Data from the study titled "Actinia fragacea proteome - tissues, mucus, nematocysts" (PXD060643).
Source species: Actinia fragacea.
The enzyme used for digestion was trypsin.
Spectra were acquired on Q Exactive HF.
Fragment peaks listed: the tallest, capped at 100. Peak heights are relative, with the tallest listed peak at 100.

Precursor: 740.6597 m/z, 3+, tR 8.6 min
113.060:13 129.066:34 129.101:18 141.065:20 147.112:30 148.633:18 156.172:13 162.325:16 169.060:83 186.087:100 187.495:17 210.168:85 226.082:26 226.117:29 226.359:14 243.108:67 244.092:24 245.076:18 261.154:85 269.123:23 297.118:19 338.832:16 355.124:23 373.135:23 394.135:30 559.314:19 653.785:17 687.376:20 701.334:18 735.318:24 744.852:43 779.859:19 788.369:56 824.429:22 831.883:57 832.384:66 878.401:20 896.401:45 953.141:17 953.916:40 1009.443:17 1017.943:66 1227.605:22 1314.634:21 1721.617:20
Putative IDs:
1. GQGADESSSSSSNTTHQNAINK [fairly confident, 90%]
PTMs: none; Molecular formula: C85H138N30O40; Calculated monoisotopic mass: 2218.9687 Da; Precursor error: -5.1 ppm; Cleavages seen: 15 of 21; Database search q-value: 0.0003
Peak identities: y1+ (147.11) | y2+ (261.15) | y5+ (559.31) | y6+ (687.38) | y7+ (824.43) | y11+ (1227.61) | y12+ (1314.63) | y13++ (701.33) | y14++ (744.85) | y15++ (788.37) | y16++ (831.88) | y17++ (896.40) | y18++ (953.92) | y20++ (1017.94) | b2+ (186.09) | b3+ (243.11) | y1-H2O+ (129.10) | y15-NH3++ (779.86) | y20-NH3++ (1009.44) | b2-NH3+ (169.06) | b3-NH3+ (226.08) | b4-NH3+ (297.12) | internal GA (129.07) | internal GAD (244.09) | internal DE (245.08) | internal GADE (373.14) | y16++ isotope (832.38)